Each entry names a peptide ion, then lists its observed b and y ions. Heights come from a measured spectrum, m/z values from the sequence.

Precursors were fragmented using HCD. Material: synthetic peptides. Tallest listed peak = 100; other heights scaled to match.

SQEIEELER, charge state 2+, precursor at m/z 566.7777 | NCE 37
{175.1190, 47.9} "y1+"
{216.0979, 100.0} "b2+"
{304.1616, 11.7} "y2+"
{345.1405, 34.5} "b3+"
{394.7111, 0.6} "y6++"
{417.2456, 30.2} "y3+"
{458.2245, 1.0} "b4+"
{459.2324, 0.3} "y7++"
{546.2882, 39.5} "y4+"
{675.3308, 77.2} "y5+"
{788.4149, 64.7} "y6+"
{917.4575, 89.4} "y7+"
{1045.5160, 0.5} "y8+"

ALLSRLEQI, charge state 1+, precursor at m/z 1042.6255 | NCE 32
{185.1284, 16.7} "b2+"
{260.1605, 6.0} "y2+"
{298.2125, 21.0} "b3+"
{385.2445, 8.8} "b4+"
{541.3456, 48.8} "b5+"
{654.4297, 10.9} "b6+"
{658.3882, 7.0} "y5+"
{745.4203, 9.6} "y6+"
{783.4723, 100.0} "b7+"
{858.5043, 8.0} "y7+"
{911.5309, 39.7} "b8+"

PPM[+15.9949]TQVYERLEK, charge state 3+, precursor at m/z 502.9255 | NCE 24
{147.1128, 22.0} "y1+"
{195.1128, 1.4} "b2+"
{273.1739, 9.3} "y4++"
{276.1554, 1.9} "y2+"
{342.1482, 1.3} "b3+"
{389.2395, 1.7} "y3+"
{419.2269, 13.2} "y6++"
{443.1959, 1.6} "b4+"
{468.7611, 3.8} "y7++"
{545.3406, 4.4} "y4+"
{559.7686, 5.6} "b9++"
{571.2545, 26.9} "b5+"
{583.3142, 8.5} "y9++"
{616.3106, 8.8} "b10++"
{656.8319, 13.0} "y10++"
{670.3229, 25.8} "b6+"
{674.3832, 24.0} "y5+"
{680.8319, 90.8} "b11++"
{705.3583, 100.0} "y11++"
{837.4465, 30.5} "y6+"
{936.5149, 4.9} "y7+"
{962.4288, 3.2} "b8+"

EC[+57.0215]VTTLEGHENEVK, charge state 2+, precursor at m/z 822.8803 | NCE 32
{147.1128, 30.9} "y1+"
{246.1812, 18.9} "y2+"
{290.0805, 80.7} "b2+"
{389.1489, 32.0} "b3+"
{578.2856, 15.5} "y10++"
{628.8095, 17.9} "y11++"
{812.3897, 48.9} "y7+"
{941.4323, 52.0} "y8+"
{1054.5164, 46.8} "y9+"
{1155.5641, 45.5} "y10+"
{1256.6117, 100.0} "y11+"
{1355.6802, 35.5} "y12+"

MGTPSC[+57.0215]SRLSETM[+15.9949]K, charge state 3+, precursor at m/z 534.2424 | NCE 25
{147.1128, 1.4} "y1+"
{189.0692, 10.1} "b2+"
{290.1169, 17.2} "b3+"
{395.1959, 1.3} "y3+"
{564.2628, 1.4} "y9++"
{607.7788, 6.7} "y10++"
{656.3052, 100.0} "y11++"
{706.8290, 15.8} "y12++"
{735.3398, 54.2} "y13++"

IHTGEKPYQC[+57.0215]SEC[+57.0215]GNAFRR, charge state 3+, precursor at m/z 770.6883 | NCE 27
{251.1503, 51.8} "b2+"
{352.1979, 9.5} "b3+"
{538.2620, 5.5} "b5+"
{666.3569, 5.2} "b6+"
{822.8539, 20.7} "y13++"
{886.9014, 14.9} "y14++"
{951.4227, 6.2} "y15++"
{979.9334, 34.9} "y16++"
{1030.4573, 100.0} "y17++"

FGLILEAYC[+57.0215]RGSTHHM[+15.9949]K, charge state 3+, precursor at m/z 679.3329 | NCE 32
{147.1128, 2.2} "y1+"
{205.0972, 24.7} "b2+"
{294.1482, 10.4} "y2+"
{318.1812, 44.8} "b3+"
{431.2071, 9.6} "y3+"
{431.2653, 9.5} "b4+"
{565.2531, 1.7} "y9++"
{568.2661, 2.3} "y4+"
{646.7848, 5.7} "y10++"
{682.3033, 20.1} "y11++"
{746.8246, 41.1} "y12++"
{803.3666, 100.0} "y13++"
{859.9087, 46.3} "y14++"
{871.9252, 2.2} "b15++"
{916.4507, 9.4} "y15++"
{944.9615, 21.7} "y16++"
{945.4429, 19.6} "b16++"

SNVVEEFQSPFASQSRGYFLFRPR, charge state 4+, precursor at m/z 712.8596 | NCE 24
{175.1190, 0.7} "y1+"
{202.0822, 55.6} "b2+"
{301.1506, 55.3} "b3+"
{400.2191, 16.2} "b4+"
{528.9513, 0.6} "y13+++"
{529.2617, 5.7} "b5+"
{610.3250, 9.3} "y15+++"
{639.3357, 23.4} "y16+++"
{658.3043, 5.0} "b6+"
{682.0219, 24.7} "y17+++"
{731.0447, 36.2} "y18+++"
{757.4048, 0.9} "y12++"
{774.0589, 42.2} "y19+++"
{792.9233, 0.9} "y13++"
{805.3727, 4.8} "b7+"
{817.0731, 100.0} "y20+++"
{850.0959, 76.7} "y21+++"
{866.4575, 0.7} "y14++"
{883.1187, 15.6} "y22+++"
{914.9839, 7.7} "y15++"
{933.4312, 0.9} "b8+"
{958.4999, 4.5} "y16++"
{1022.5292, 2.6} "y17++"
{1096.0635, 1.5} "y18++"
{1160.5847, 1.2} "y19++"